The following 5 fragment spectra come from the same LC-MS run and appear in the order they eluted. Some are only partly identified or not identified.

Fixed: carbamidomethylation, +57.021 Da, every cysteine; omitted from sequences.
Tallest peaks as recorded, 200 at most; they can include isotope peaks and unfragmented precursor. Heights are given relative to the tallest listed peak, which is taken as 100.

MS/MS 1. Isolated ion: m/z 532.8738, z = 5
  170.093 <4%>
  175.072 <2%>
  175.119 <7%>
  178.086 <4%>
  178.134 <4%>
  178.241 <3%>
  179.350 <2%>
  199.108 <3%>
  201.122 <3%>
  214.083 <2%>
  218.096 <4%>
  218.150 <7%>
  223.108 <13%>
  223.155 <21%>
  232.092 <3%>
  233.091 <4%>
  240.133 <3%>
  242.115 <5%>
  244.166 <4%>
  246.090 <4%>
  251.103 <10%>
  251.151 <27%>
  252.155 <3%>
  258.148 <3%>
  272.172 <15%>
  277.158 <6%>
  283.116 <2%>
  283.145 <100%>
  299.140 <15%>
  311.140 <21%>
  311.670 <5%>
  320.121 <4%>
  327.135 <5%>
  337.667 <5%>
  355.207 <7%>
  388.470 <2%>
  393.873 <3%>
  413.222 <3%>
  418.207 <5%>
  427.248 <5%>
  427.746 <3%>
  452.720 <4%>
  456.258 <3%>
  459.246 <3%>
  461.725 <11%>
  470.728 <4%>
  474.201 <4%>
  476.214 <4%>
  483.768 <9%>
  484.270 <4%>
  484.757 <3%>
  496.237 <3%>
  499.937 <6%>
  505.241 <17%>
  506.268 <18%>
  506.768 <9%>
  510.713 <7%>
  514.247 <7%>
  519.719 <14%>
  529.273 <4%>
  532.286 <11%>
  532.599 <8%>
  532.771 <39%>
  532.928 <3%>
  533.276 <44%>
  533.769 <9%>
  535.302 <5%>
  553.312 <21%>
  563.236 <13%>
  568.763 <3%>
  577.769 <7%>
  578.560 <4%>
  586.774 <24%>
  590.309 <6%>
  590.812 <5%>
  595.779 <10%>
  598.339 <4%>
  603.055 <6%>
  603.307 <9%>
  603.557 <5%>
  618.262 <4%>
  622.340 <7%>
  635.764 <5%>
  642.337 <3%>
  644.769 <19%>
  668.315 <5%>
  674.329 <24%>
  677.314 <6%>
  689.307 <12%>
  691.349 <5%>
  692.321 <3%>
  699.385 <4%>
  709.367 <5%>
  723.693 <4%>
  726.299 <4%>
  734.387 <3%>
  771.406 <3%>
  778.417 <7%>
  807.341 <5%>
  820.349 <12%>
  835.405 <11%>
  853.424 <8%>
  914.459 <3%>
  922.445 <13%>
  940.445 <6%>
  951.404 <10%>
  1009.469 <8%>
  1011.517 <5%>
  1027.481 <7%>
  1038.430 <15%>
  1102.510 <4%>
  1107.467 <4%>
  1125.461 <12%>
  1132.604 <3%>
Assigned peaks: 413.222 (y3) | 598.339 (y5) | 699.385 (y6) | 914.459 (y9) | 1011.517 (y10) | 506.268 (y10++) | 590.309 (y12++) | 393.873 (y12+++) | 251.151 (b2) | 258.148 (y2-H2O) | 771.406 (b8-H3PO4) | 603.307 (b11-H2O++) | 668.315 (b12-NH3++) | 223.155 (a2) | 529.273 (precursor-NH3^5) | 252.155 (b2 isotope) | 506.768 (y10++ isotope) | 590.812 (y12++ isotope)
First choice: HLPGS[Phospho]PSIRTPEKPAPGSATGKHEK picked at isotope +1, 40%; HLPGSPSIRT[Phospho]PEKPAPGSATGKHEK picked at isotope +1, 10%; HLPGSPS[Phospho]IRTPEKPAPGSATGKHEK picked at isotope +1, 5%
The doubt is over which residue is modified.

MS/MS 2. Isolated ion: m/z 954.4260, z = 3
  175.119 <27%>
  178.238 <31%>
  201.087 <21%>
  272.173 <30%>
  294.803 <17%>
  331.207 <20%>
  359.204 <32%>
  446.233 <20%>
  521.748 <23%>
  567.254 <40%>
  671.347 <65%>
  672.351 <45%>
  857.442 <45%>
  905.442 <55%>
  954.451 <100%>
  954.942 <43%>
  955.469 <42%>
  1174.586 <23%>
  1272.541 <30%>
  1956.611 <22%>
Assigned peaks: 175.119 (y1) | 272.173 (y2) | 359.204 (y3) | 446.233 (y4) | 671.347 (y6) | 567.254 (y10++) | 201.087 (AE internal) | 672.351 (y6 isotope)
First choice: KQAEDTISNASSQLS[Phospho]SPPTS[Phospho]PQSSPR picked at isotope +1, 20%; KQAEDTISNASSQLSS[Phospho]PPTS[Phospho]PQSSPR picked at isotope +1, 15%
The doubt is over which residue is modified.

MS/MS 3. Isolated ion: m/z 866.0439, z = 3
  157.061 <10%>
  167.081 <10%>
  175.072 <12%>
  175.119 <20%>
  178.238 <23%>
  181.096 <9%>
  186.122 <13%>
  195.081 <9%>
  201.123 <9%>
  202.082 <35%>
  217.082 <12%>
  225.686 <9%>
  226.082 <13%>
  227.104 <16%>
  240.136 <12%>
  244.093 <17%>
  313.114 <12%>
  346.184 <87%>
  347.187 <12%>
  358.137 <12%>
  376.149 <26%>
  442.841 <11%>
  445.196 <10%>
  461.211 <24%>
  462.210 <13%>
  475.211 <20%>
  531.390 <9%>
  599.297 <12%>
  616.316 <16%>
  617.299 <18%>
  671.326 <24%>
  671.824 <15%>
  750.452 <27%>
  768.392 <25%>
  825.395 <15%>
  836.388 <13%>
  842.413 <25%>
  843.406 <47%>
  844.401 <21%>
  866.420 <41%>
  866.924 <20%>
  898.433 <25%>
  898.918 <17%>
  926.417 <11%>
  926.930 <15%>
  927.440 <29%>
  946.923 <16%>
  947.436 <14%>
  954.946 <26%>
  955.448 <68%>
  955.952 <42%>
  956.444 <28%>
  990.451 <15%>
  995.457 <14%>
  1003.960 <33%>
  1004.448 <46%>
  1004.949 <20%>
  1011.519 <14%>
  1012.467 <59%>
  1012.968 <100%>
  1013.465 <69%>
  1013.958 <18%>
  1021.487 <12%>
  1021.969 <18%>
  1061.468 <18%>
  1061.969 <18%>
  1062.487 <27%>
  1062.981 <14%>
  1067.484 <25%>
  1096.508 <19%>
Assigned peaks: 175.119 (y1) | 346.184 (y3) | 461.211 (y4) | 617.299 (y6) | 843.406 (y8) | 1004.448 (y18++) | 1061.468 (y19++) | 175.072 (b2) | 376.149 (b4) | 475.211 (b5) | 825.395 (y8-H2O) | 671.326 (y12-H3PO4++) | 898.433 (y16-H3PO4++) | 926.930 (y17-H3PO4++) | 955.448 (y18-H3PO4++) | 1012.467 (y19-H3PO4++) | 157.061 (b2-H2O) | 244.093 (b3-H2O) | 358.137 (b4-H2O) | 202.082 (SN internal) | 227.104 (PE internal) | 347.187 (y3 isotope) | 462.210 (y4 isotope) | 671.824 (y12-H3PO4++ isotope) | 927.440 (y17-H3PO4++ isotope) | 955.952 (y18-H3PO4++ isotope) | 1004.949 (y18++ isotope) | 1012.968 (y19-H3PO4++ isotope) | 1013.465 (y19-H3PO4++ 2nd isotope) | 1013.958 (y19-H3PO4++ 3rd isotope) | 1061.969 (y19++ isotope)
First choice: SSSNVNGGPELDRCLS[Phospho]PEGVN[Deamidated]GNR, 90%

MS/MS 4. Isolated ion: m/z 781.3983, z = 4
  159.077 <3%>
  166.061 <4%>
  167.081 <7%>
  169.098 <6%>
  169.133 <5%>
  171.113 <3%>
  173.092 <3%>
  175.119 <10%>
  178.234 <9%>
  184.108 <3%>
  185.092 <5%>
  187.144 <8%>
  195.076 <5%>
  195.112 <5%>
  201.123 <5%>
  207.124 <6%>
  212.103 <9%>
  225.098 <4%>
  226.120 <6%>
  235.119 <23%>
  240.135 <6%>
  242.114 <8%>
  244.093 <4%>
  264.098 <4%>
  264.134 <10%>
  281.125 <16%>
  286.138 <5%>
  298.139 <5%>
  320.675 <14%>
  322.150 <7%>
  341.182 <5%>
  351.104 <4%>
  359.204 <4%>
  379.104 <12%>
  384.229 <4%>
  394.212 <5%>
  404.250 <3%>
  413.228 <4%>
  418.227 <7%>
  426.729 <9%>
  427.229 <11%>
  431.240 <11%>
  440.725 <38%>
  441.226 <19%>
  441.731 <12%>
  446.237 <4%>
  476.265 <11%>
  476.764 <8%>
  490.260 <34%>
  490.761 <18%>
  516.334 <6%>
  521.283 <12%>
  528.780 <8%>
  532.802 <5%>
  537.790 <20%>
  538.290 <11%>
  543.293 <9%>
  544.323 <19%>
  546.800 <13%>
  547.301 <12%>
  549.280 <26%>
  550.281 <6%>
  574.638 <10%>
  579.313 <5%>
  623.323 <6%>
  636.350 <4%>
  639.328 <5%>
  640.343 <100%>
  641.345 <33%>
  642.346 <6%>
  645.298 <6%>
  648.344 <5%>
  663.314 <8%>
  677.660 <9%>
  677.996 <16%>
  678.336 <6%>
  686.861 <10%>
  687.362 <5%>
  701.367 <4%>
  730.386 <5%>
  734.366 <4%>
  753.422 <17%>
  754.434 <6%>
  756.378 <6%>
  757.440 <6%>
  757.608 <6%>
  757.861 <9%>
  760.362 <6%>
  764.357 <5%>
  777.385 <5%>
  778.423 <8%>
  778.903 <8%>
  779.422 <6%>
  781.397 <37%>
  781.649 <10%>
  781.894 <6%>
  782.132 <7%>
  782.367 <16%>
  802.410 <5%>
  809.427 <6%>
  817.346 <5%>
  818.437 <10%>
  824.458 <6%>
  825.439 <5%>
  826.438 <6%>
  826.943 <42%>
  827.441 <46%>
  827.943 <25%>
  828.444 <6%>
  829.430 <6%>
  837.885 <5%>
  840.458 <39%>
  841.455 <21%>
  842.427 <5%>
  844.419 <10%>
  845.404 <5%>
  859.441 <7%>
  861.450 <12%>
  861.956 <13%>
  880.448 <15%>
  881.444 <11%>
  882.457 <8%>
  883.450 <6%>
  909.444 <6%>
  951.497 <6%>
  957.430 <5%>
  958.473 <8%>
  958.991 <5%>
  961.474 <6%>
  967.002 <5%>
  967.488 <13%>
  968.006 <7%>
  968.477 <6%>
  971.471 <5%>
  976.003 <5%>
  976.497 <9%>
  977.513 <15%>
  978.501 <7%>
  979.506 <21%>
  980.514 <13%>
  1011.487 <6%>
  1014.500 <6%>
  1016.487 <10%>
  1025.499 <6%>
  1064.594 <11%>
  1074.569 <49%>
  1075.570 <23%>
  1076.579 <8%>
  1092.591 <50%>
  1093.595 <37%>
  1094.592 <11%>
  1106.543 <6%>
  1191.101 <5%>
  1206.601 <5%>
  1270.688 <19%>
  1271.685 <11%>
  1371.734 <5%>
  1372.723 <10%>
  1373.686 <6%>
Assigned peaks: 175.119 (y1) | 359.204 (y3) | 446.237 (y4) | 543.293 (y5) | 640.343 (y6) | 320.675 (y6++) | 753.422 (y7) | 840.458 (y8) | 977.513 (y9) | 1074.569 (y10) | 537.790 (y10++) | 1270.688 (y12) | 1371.734 (y13) | 778.423 (y15++) | 826.943 (y16++) | 677.660 (y19+++) | 242.114 (b3) | 341.182 (b4) | 549.280 (b6) | 880.448 (b9) | 440.725 (b9++) | 979.506 (b10) | 490.260 (b10++) | 1092.591 (b11) | 546.800 (b11++) | 623.323 (y6-NH3) | 528.780 (y10-H2O++) | 818.437 (y16-NH3++) | 861.450 (y17-H3PO4++) | 967.002 (y19-H3PO4++) | 394.212 (b5-H2O) | 1372.723 (b14-H3PO4) | 686.861 (b14-H3PO4++) | 976.003 (b20-H3PO4++) | 1016.487 (b20-NH3++) | 1373.686 (b27-H2O++) | 521.283 (a6) | 1064.594 (a11) | 781.397 (precursor++++) | 167.081 (PS-H2O internal) | 171.113 (VA internal) | 184.108 (PN-CO internal) | 185.092 (PS internal) | 195.112 (PP internal) | 201.123 (SL internal) | 207.124 (HP-CO internal) | 212.103 (PN internal) | 225.098 (HS internal) | 235.119 (HP internal) | 286.138 (PST internal) | 322.150 (PHS internal) | 379.104 (PNS[Phospho] internal) | 431.240 (PPHV internal) | 544.323 (PPHVI internal) | 579.313 (PPSTPV internal) | 441.226 (b9++ isotope) | 441.731 (b9++ 2nd isotope) | 490.761 (b10++ isotope) | 538.290 (y10++ isotope) | 547.301 (b11++ isotope) | 550.281 (b6 isotope) | 641.345 (y6 isotope) | 642.346 (y6 2nd isotope) | 677.996 (y19+++ isotope) | 678.336 (y19+++ 2nd isotope) | 687.362 (b14-H3PO4++ isotope) | 781.649 (precursor++++ isotope) | 781.894 (precursor++++ 2nd isotope) | 827.441 (y16++ isotope) | 827.943 (y16++ 2nd isotope) | 828.444 (y16++ 3rd isotope) | 841.455 (y8 isotope) | 861.956 (y17-H3PO4++ isotope) | 881.444 (b9 isotope) | 976.497 (b20-H3PO4++ isotope) | 980.514 (b10 isotope) | 1075.570 (y10 isotope) | 1076.579 (y10 2nd isotope) | 1093.595 (b11 isotope) | 1094.592 (b11 2nd isotope) | 1271.685 (y12 isotope)
First choice: PGSVAHPPHVIPNS[Phospho]PPSTPVPHSLPPSPSR, 99%

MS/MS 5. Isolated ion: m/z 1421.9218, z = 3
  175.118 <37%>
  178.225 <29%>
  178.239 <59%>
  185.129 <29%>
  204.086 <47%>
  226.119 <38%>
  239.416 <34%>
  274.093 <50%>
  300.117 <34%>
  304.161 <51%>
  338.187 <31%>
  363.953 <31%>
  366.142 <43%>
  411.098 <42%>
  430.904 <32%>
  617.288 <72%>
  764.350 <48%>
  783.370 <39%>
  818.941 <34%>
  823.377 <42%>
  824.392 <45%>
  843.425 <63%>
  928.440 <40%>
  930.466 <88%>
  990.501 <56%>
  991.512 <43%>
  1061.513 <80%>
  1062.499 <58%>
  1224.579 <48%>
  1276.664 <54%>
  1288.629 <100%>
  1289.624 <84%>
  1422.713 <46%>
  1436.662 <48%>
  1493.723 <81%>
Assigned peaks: none made
First choice: not identified

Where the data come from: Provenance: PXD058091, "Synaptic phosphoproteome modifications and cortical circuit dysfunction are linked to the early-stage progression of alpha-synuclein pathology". Sample origin: Mus musculus. Sample conditions: strain: C57; material: sensorimotor cortex homogenate; treatment: monomeric alpha-synuclein (control); time: 3 months post-injection; extract: phosphopeptide enrichment (PolyMAC). For digestion, trypsin was used. Instrument: Orbitrap Fusion Lumos; fragmentation: HCD.